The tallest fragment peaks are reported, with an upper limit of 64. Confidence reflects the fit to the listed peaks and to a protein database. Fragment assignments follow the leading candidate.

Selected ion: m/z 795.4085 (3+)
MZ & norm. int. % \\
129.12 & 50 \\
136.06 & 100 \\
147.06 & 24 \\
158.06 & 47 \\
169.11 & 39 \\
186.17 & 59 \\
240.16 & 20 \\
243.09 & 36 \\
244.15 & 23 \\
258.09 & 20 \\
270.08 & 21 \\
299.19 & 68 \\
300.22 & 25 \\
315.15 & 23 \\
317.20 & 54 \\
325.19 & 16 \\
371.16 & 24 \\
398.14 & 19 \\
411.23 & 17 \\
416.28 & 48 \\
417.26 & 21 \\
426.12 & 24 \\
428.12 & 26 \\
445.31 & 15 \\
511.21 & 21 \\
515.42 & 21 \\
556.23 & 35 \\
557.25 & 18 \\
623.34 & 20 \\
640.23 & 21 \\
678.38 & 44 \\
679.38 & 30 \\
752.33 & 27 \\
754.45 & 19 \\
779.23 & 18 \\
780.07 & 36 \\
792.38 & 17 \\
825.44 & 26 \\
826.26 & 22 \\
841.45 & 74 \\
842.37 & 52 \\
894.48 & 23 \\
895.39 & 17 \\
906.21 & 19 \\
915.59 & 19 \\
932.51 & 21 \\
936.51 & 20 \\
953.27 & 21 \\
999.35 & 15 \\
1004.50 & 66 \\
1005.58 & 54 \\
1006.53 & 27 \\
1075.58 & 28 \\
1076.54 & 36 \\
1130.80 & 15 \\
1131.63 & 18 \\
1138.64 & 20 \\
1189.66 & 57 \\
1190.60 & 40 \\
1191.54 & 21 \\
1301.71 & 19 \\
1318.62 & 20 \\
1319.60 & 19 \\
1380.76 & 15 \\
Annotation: 129.12 -> y(1)-H2O | 136.06 -> Imm-Y | 147.06 -> y(1) | 158.06 -> a(2) | 186.17 -> b(2) | 258.09 -> y(5)²⁺ | 299.19 -> b(3) | 317.20 -> y(3) | 416.28 -> y(4) | 428.12 -> b(4) | 515.42 -> y(5) | 556.23 -> b(5) | 678.38 -> y(6) | 752.33 -> b(7) | 841.45 -> y(7) | 842.37 -> y(7)+i | 936.51 -> b(9)-NH3 | 1004.50 -> y(8) | 1075.58 -> y(9) | 1189.66 -> y(10) | 1190.60 -> y(10)+i | 1318.62 -> y(11) | 1319.60 -> y(11)+i | 1380.76 -> b(13)
Assignment: NALEQPVSNLENAYYYVVGLK
Reliability: 99%
Mods: none
Formula: C109H166N26O34
Calculated monoisotopic mass: 2383.2060 Da
Share of listed intensity explained: 53%
Stretches of unproven order: N1-A2, P6-V7, S8-L10, G19-L20

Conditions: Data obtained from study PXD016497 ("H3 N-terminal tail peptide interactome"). Sample source (organism): Xenopus laevis. Sample details: material: egg extract; extract: biotinylated H3.3 N-terminal tail peptide pull-down, streptavidin beads. Proteolysis was carried out with trypsin. Spectra were recorded on Orbitrap Fusion using HCD fragmentation. Low-resolution MS/MS; allow 0.5 m/z on fragment masses.